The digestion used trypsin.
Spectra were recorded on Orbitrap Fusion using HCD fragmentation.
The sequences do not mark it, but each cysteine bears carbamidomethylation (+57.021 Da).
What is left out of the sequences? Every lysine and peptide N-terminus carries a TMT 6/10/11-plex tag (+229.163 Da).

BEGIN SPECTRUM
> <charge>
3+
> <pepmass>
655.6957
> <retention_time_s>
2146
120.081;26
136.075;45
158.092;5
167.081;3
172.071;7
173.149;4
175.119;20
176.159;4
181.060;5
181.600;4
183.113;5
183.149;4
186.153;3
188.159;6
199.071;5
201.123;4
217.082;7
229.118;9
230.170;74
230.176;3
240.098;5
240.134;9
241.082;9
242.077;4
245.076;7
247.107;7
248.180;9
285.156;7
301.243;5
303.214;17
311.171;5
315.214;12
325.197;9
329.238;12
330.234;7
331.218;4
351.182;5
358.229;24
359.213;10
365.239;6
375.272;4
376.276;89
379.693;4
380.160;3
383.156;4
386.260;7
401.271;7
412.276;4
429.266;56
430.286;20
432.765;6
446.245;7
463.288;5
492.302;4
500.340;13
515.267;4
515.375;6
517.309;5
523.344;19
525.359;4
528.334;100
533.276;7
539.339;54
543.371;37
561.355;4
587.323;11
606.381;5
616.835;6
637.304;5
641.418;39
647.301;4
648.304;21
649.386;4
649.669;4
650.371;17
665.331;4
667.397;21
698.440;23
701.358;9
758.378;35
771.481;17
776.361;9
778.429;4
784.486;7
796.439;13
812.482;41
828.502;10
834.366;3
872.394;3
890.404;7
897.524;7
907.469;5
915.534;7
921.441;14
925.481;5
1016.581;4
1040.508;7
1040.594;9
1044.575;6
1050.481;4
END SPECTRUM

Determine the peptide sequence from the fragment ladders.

The 3+ precursor at m/z 655.6957 corresponds to a neutral mass of 1964.065 Da.

The y ions, taken from the C-terminus, build up from water plus a proton (19.018):
y1 376.276: +357.258 = K(+229.16)
y2 539.339: +163.063 = Y
y3 667.397: +128.058 = Q
y4 796.439: +129.042 = E
y5 925.481: +129.042 = E
y6 1040.508: +115.027 = D
Subtract the last y ion from the whole peptide (MH+): 924.56 = a gap (residues unknown)

Stepping through the b ions from the N-terminus, beginning from a proton (1.007):
b1 358.229: +357.222 = Q with the terminal +229.16
b2 429.266: +71.037 = A
b3 528.334: +99.068 = V
b4 641.418: +113.084 = L/I
b5 698.440: +57.022 = G
b6 812.482: +114.042 = N
b8 1040.594: +228.112 = a gap, perhaps D + L/I, or E + V, or M + P

Joining the ladders at b 812.482 and y 1040.508: 113.09 = L/I

The assignment is QAVIGNLDEEQYK, and calculation gives its mass as 1964.062 Da. The masses do not tell L from I, so that choice is not read from the ladders.

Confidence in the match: 0.99
Peaks accounted for:
immonium Y 136.075
int(GN) 172.071
int(LD-CO) 201.123
int(DE-CO) 217.082
int(LD) 229.118
tag ion 230.170
int(DE) 245.076
int(IGN) 285.156
a1+ 330.234
b1+ 358.229
y1+ 376.276
a2+ 401.271
b2+ 429.266
a3+ 500.340
b3+ 528.334
y2+ 539.339
b4+ 641.418
y3-H2O+ 649.386
y3-NH3+ 650.371
y3+ 667.397
b5+ 698.440
y4-H2O+ 778.429
a6+ 784.486
y4+ 796.439
b6+ 812.482
y5-H2O+ 907.469
y5+ 925.481
y6+ 1040.508
b8+ 1040.594